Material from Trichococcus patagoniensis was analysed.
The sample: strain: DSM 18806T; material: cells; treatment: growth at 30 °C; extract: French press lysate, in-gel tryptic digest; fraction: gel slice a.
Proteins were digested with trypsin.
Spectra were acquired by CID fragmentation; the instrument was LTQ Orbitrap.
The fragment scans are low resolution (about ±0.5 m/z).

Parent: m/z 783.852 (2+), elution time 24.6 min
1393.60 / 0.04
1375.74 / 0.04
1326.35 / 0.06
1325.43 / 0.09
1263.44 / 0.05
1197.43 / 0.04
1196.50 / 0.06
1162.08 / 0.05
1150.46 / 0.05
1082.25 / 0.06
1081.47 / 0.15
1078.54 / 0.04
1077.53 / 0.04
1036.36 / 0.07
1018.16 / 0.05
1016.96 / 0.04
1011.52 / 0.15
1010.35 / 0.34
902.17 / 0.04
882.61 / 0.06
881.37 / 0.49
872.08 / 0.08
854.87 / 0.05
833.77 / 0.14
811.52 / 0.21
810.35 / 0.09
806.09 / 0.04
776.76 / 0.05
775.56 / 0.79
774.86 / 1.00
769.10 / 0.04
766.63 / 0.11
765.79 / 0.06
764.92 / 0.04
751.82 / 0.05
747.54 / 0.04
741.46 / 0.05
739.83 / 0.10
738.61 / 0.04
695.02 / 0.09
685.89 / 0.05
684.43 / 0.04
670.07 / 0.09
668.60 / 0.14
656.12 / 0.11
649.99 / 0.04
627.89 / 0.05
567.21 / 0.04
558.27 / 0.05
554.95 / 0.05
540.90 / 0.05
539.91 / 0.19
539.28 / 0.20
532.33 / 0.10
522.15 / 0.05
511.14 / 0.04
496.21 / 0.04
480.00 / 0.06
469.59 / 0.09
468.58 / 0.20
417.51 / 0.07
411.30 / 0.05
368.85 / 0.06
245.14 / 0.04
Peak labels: y(4) = 532.33 | y(5) = 695.02 | y(6) = 810.35 | y(7) = 881.37 | y(8) = 1010.35 | y(9) = 1081.47 | y(10) = 1196.50 | y(11) = 1325.43 | b(10) = 1150.46 | b(11) = 1263.44 | b(5)-H2O = 539.28 | precursor-H2O++ = 774.86 | y(8) M+1 = 1011.52 | y(10) M+1 = 1197.43 | y(11) M+1 = 1326.35
Ranked matches:
* QLEDAEADYDLER	almost certain, 99%
Elemental formula: C65H99N17O28
Calculated monoisotopic mass: 1565.6845 Da
Explained intensity: 42%
Organism: Trichococcus patagoniensis